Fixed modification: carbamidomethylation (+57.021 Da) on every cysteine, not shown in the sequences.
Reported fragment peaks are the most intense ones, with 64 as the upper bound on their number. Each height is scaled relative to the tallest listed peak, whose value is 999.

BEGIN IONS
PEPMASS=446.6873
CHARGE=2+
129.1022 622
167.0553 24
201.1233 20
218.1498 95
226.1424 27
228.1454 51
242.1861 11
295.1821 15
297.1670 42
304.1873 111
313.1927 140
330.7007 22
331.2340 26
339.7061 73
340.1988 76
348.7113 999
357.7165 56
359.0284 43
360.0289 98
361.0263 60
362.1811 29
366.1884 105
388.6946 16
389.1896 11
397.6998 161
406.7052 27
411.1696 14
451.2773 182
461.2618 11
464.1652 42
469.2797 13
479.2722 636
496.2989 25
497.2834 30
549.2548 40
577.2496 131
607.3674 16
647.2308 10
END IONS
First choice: not identified
Precursor neutral mass: 891.360 Da

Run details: Species in the dataset: Saccharomyces cerevisiae and Homo sapiens. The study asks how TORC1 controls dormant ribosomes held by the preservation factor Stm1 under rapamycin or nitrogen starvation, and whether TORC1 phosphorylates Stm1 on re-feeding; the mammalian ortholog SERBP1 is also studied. Analysis was carried out on Orbitrap Fusion Lumos.